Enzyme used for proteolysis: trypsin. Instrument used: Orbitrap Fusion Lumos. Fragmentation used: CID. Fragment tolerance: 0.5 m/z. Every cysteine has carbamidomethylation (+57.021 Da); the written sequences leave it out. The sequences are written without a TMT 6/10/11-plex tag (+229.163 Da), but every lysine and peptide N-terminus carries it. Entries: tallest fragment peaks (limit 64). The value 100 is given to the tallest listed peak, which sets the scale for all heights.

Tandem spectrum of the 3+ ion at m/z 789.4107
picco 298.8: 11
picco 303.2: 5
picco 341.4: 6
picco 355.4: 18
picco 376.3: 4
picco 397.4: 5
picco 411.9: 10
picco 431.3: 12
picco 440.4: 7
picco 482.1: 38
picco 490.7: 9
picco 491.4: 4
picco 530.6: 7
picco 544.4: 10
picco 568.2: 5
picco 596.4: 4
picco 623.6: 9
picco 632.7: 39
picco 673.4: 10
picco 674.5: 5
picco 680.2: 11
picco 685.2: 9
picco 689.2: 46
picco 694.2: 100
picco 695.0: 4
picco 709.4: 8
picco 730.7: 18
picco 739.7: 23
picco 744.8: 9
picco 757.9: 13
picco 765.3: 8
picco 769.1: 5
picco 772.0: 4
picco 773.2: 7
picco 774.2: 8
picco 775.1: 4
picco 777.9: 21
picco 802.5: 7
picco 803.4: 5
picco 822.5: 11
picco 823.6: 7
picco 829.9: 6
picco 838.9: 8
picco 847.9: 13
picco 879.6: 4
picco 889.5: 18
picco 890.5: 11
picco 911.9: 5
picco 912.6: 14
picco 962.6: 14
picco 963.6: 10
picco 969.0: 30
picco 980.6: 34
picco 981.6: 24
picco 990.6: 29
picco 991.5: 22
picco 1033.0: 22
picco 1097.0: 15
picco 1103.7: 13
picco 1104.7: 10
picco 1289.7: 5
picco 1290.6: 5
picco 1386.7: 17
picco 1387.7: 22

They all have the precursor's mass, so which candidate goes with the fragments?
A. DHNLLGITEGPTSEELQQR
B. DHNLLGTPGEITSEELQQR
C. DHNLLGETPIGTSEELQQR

B: DHNLLGTPGEITSEELQQR.

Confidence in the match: firm, 99%
Identified fragments:
303.2,y2
431.3,y3
544.4,y4
673.4,y5
802.5,y6
889.5,y7
990.6,y8
1103.7,y9
1289.7,y11
1386.7,y12
694.2,y12 2+
744.8,y13 2+
773.2,y14 2+
596.4,b3
298.8,b3 2+
709.4,b4
355.4,b4 2+
822.5,b5
411.9,b5 2+
879.6,b6
440.4,b6 2+
980.6,b7
568.2,b9 2+
632.7,b10 2+
689.2,b11 2+
739.7,b12 2+
847.9,b14 2+
911.9,b15 2+
969.0,b16 2+
1033.0,b17 2+
1097.0,b18 2+
962.6,b7-H2O
482.1,b7-H2O 2+
674.5,y5 iso1
803.4,y6 iso1
823.6,b5 iso1
890.5,y7 iso1
981.6,b7 iso1
991.5,y8 iso1
1104.7,y9 iso1
1290.6,y11 iso1